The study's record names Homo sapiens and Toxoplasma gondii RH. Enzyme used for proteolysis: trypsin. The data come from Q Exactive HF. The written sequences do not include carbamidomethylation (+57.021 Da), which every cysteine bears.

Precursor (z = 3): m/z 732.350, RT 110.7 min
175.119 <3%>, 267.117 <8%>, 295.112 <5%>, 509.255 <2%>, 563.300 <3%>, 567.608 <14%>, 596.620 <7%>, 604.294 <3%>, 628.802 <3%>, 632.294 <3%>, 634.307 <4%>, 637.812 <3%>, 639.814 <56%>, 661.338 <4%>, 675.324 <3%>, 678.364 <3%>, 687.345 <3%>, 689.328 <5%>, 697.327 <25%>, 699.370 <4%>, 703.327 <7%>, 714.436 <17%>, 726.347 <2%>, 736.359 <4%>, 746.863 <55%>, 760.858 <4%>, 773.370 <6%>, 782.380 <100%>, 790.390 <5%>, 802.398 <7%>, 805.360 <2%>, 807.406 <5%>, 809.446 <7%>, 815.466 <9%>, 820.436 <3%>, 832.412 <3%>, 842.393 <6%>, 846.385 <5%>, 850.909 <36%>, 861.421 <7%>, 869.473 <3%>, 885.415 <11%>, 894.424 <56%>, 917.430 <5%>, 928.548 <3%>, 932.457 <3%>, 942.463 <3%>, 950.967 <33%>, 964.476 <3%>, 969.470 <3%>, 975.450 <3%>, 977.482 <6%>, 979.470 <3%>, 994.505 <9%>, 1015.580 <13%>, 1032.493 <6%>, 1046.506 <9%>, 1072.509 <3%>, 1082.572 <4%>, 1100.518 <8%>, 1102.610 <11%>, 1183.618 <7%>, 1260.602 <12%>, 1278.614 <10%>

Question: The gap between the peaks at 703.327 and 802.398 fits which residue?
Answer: With a residue mass of 99.068, valine (V) matches the gap of 99.071.

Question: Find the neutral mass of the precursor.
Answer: Computed: 2194.028 Da. Method: (m/z − 1.00728) × 3.

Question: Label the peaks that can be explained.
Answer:
ion	m/z
y1 +R	175.119
y5	678.364
y6 +E	807.406
y12	1278.614
y12++	639.814
y13++ +D	697.327
y14++ +V	746.863
y15++ +A	782.380
y16++ +H	850.909
y17++ +S	894.424
y17+++	596.620
y18++ +L	950.967
y19++ +Y	1032.493
b2 +MY	295.112
b5 +LSH	632.294
b6 +A	703.327
b7 +V	802.398
b8 +D	917.430
y5-NH3	661.338
y6-NH3	790.390
y7-NH3	861.421
y8-NH3	932.457
y9-NH3	1046.506
y12-H2O	1260.602
y15-H2O++	773.370
y16-NH3++	842.393
y17-H2O++	885.415
y18-NH3++	942.463
a2	267.117
a5	604.294
precursor-H2O+++	726.347

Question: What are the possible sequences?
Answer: MYLSHAVDGSANAAEEAFRR (confidence 0.99)